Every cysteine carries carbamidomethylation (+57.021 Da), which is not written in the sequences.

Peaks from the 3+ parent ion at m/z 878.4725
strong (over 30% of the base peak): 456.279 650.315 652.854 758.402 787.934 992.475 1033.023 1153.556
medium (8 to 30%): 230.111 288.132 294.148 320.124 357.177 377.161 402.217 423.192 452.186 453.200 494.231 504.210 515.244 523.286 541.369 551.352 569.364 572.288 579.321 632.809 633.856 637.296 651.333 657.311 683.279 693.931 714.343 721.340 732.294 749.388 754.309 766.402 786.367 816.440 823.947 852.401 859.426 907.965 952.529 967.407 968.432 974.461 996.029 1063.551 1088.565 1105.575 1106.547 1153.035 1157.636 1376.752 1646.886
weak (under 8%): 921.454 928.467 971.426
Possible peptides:
1. TQLLIPFAPHILQFLDSIYM[Oxidation]EK [0.90]
PTMs: oxidation on M20
Formula: C125H193N27O33S
Calculated mass: 2632.3975 Da
Precursor mass error: -0.7 ppm
Matched intensity: 24%
Backbone bonds with an ion: 5 of 21
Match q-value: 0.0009
Explained peaks: 423.192 = y3; 786.367 = y6; 1033.023 = y17++; 230.111 = b2; 456.279 = b4; 569.364 = b5; 749.388 = y12-H2O++; 551.352 = b5-H2O; 541.369 = a5

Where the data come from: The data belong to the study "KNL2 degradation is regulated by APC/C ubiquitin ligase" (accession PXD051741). The sample originates from Arabidopsis thaliana. Experimental condition: extract: IgG bead affinity purification, in-gel tryptic digest. The protein sample was treated with trypsin for digestion. Data acquired on maXis.